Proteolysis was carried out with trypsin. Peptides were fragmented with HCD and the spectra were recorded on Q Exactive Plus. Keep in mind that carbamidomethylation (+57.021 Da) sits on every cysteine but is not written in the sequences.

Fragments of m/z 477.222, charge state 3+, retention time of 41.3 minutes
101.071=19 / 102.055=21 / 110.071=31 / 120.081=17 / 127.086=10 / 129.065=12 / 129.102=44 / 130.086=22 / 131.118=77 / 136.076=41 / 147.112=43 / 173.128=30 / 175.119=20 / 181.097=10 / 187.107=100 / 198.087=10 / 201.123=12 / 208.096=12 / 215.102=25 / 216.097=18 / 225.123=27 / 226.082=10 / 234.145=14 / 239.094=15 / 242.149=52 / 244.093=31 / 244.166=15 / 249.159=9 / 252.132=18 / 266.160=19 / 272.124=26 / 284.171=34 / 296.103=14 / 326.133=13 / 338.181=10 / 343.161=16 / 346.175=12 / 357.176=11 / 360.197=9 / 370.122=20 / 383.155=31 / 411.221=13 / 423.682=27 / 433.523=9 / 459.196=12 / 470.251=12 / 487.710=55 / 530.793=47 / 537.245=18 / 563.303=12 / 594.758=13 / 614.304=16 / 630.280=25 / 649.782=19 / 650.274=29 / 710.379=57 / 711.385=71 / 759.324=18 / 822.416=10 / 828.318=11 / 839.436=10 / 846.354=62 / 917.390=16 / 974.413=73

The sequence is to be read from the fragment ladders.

The precursor ion at m/z 477.222 carries charge 3+, so its neutral mass is 1428.644 Da.

With water plus a proton (19.018) as the starting point, the y ladder from the C-terminus reads:
y1 147.112: +128.094 = K
y2 284.171: +137.059 = H
y3 470.251: +186.080 = W
y4 630.280: +160.029 = C(+57.02)
y5 759.324: +129.044 = E
y6 846.354: +87.030 = S
y7 917.390: +71.036 = A
y8 974.413: +57.023 = G
From the last y ion to the intact peptide (MH+): 455.24 = a gap of unknown composition

From the N-terminus, the b series, with one proton (1.007) as its origin:
b2 242.149: +241.142 = possibly L/I + Q (order not shown)
b3 357.176: +115.027 = D

Between the cleavages of b 357.176 and y 974.413, by the precursor mass: 99.07 = V

Combined: [241.142]DVGASECWHK. These steps give only the mass of each gap.

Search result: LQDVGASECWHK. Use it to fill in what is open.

LQ weighs 241.143, for the gap of 241.142.
Total: 1428.646 Da calculated, 1428.644 Da from the precursor.

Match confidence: confident
Fragment assignments:
101.071 → imm. Q
102.055 → imm. E
110.071 → imm. H
129.102 → y1-H2O
130.086 → y1-NH3
147.112 → y1
198.087 → internal GAS-H2O
216.097 → internal GAS
225.123 → b2-NH3
242.149 → b2
266.160 → y2-H2O
272.124 → internal DVG
284.171 → y2
343.161 → internal QDV
357.176 → b3
423.682 → y6(2+)
459.196 → y7(2+)
470.251 → y3
487.710 → y8(2+)
537.245 → y9(2+)
594.758 → y10(2+)
630.280 → y4
649.782 → y11-H2O(2+)
650.274 → y11-NH3(2+)
759.324 → y5
846.354 → y6
917.390 → y7
974.413 → y8